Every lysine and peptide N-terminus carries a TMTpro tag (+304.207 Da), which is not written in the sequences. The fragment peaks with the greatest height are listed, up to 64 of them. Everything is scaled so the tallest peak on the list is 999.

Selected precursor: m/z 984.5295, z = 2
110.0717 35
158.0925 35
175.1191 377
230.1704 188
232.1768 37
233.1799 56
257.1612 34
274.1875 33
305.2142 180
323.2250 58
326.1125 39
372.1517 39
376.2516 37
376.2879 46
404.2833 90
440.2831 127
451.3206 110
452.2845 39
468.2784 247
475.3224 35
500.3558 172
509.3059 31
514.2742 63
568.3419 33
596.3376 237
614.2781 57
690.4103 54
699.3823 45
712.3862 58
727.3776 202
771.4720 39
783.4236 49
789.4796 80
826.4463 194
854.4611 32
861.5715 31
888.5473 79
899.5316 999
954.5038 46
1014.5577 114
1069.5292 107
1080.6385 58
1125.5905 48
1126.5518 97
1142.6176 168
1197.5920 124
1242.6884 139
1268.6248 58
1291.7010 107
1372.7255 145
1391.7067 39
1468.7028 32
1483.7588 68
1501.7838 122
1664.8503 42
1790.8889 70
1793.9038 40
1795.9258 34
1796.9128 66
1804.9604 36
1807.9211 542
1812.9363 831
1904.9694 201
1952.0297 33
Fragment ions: 175.1191 y(1) | 274.1875 y(2) | 500.3558 y(4) | 771.4720 y(7) | 899.5316 y(9) | 1014.5577 y(10) | 1142.6176 y(11) | 1372.7255 y(13) | 468.2784 b(1) | 596.3376 b(2) | 727.3776 b(3) | 826.4463 b(4) | 954.5038 b(5) | 1069.5292 b(6) | 1126.5518 b(7) | 1197.5920 b(8) | 1268.6248 b(9) | 1468.7028 b(11) | 158.0925 y(1)-NH3 | 257.1612 y(2)-NH3 | 1125.5905 y(11)-NH3 | 1483.7588 y(14)-NH3 | 440.2831 a(1) | 568.3419 a(2) | 699.3823 a(3) | 372.1517 internal QDGA | 305.2142 whole tag
Potential peptides:
1. YQMVQDGAAAELLVR (prob. 99%)
Modified residues: only the fixed ones; Chemical formula: C80[13C]7H143N21[15N]2O26S; Theoretical neutral mass: 1967.0471 Da; Explained intensity: 52%; Backbone bonds with an ion: 12 of 14; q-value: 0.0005

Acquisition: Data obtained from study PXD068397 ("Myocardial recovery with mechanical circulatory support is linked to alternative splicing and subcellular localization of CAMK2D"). organism=Homo sapiens. Protease for the digest: trypsin. Instrument of acquisition: Q Exactive HF-X. Multiply charged fragments may be listed at their singly charged m/z, since the data were charge-deconvoluted.